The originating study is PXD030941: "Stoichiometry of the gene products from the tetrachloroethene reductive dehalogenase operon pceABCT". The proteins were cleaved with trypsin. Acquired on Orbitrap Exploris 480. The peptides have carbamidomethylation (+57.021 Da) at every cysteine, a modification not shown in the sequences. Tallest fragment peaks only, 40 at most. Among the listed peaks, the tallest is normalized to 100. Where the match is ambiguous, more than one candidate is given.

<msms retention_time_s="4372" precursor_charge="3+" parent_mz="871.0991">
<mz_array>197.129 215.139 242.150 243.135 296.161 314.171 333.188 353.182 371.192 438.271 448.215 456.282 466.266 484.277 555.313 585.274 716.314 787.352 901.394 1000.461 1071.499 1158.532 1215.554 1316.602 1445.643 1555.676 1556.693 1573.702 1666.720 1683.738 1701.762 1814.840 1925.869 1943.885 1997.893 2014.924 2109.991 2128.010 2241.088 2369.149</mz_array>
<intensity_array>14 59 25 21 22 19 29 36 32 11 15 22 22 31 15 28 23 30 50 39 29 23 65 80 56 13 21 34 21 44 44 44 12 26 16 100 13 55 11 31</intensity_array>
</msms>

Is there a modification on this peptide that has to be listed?
Nope.

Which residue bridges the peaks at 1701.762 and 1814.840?
Taking the difference yields 113.078, in agreement with leucine or isoleucine (L/I), residue mass 113.084.

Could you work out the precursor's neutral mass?
Subtract 1.00728 from the m/z and multiply the result by 3: 2610.275 Da.

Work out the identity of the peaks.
[(2014.924, "y19+"), (1316.602, "y13+"), (1215.554, "y12+"), (215.139, "a2+"), (1445.643, "y14+"), (2128.010, "y20+"), (901.394, "y8+"), (1683.738, "y16-H2O+"), (1701.762, "y16+"), (1814.840, "y17+"), (1000.461, "y9+"), (353.182, "b4-H2O+"), (1573.702, "y15+"), (371.192, "b4+"), (484.277, "b5+"), (2369.149, "y23+"), (787.352, "y7+"), (333.188, "y3+"), (1071.499, "y10+"), (585.274, "y5+"), (1943.885, "y18+"), (242.150, "int(IQ)"), (716.314, "y6+"), (1158.532, "y11+"), (466.266, "b5-H2O+"), (456.282, "a5+"), (296.161, "b3-H2O+"), (243.135, "b2+"), (314.171, "b3+"), (1997.893, "y19-NH3+"), (448.215, "y4+"), (2109.991, "y20-H2O+"), (1925.869, "y18-H2O+"), (2241.088, "y21+")]

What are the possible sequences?
- EIAGLIAEIQQETGSAVNAMHDGTR, probability 99%

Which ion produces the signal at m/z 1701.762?
m/z 1701.762: y16+, the last 16 residues (QQETGSAVNAMHDGTR), charge 1+.

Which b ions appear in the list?
b2, b3, b4 and b5.

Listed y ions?
y3, y4, y5, y6, y7, y8, y9, y10, y11, y12, y13, y14, y15, y16, y17, y18, y19, y20, y21 and y23.

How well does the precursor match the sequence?
The deviation from the calculated m/z of 871.0975 is +1.8 ppm.